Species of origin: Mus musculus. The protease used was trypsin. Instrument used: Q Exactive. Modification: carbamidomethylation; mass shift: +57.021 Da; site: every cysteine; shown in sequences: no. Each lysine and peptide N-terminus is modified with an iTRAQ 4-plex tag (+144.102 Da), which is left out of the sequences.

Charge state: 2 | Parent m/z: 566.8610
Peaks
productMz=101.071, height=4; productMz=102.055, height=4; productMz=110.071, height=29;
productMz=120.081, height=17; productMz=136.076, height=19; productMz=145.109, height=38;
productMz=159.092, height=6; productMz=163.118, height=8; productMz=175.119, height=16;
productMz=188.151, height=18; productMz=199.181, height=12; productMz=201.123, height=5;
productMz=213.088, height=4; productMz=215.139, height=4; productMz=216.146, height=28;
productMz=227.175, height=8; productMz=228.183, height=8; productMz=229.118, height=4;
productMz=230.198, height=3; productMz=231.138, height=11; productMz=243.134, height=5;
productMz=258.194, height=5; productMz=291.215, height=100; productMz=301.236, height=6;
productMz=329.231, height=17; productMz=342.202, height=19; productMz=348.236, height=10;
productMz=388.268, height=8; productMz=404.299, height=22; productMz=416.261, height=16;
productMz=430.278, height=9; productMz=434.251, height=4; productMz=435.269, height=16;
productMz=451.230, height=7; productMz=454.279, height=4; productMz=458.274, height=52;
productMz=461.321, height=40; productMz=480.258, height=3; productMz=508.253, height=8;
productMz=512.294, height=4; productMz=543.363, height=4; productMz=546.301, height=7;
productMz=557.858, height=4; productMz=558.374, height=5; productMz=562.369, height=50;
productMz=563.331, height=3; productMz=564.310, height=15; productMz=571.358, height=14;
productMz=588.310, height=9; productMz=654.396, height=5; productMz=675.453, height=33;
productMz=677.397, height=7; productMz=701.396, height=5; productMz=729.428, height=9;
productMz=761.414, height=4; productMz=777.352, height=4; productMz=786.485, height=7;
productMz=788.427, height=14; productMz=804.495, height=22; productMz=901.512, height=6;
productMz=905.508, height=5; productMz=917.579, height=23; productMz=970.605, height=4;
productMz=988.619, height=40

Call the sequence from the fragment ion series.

Precursor (2+) at m/z 566.8610: neutral mass 1131.707 Da.

y series, read from the C-terminus, starting from water plus a proton (19.018):
y1 291.215: +272.197 = K(+144.10)
y2 404.299: +113.084 = L/I
y3 461.321: +57.022 = G
y4 562.369: +101.048 = T
y5 675.453: +113.084 = L/I
y6 804.495: +129.042 = E
y7 917.579: +113.084 = L/I
Taking the last y ion from MH+ leaves 215.14 = A with the terminal +144.10

b ladder (N-terminus first), start = proton (1.007):
b1 216.146: +215.139 = A with the terminal +144.10
b2 329.231: +113.085 = L/I
b3 458.274: +129.043 = E
b4 571.358: +113.084 = L/I
b6 729.428: +158.070 = a gap that fits A + S, or G + T (order open)
Mass difference, last b ion to MH+ minus H2O: 385.28 = a gap that fits K(+144.10) + L/I (order open)

So the match is ALELTGLK, and its mass works out to 1131.711 Da. Note that the steps do not separate L from I.

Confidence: 0.99
Assigned peaks: immonium E = 102.06, whole tag = 145.11, a1 = 188.15, int. LT = 215.14, b1 = 216.15, int. LE = 243.13, y1 = 291.22, a2 = 301.24, b2 = 329.23, y2 = 404.30, a3 = 430.28, b3 = 458.27, y3 = 461.32, a4 = 543.36, prec-H2O 2+ = 557.86, y4 = 562.37, b4 = 571.36, b5-H2O = 654.40, y5 = 675.45, b6 = 729.43, y6-H2O = 786.49, y6 = 804.50, y7 = 917.58